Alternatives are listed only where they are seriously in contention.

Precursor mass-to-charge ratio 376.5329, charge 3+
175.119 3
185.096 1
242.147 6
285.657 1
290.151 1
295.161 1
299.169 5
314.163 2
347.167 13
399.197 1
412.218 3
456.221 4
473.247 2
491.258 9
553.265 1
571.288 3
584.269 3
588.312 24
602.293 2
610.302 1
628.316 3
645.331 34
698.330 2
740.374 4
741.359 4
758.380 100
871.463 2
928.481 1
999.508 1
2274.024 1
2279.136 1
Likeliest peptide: QAPTAALGQDR (prob. 85%)
Mods: none | Error: +3.4 ppm | Matched intensity: 18% | Backbone bonds with an ion: 5 of 10 | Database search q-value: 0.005 | Protein: Emerin (Emd, Q63190) | Location: 213-223 | Species: Rattus norvegicus | Observed mass: 1126.577 Da | Order not shown by the fragments: P3-A6, L7-Q9
Peak labels: 175.119 -> y1 | 285.657 -> y5-18^2+ | 290.151 -> y2 | 491.258 -> y10-18^2+ | 571.288 -> y5-17 | 588.312 -> y5 | 928.481 -> y9 | 999.508 -> y10

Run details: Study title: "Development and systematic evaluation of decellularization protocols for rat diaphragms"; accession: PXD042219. This one is from Rattus norvegicus. Digested with trypsin. Source instrument: impact II.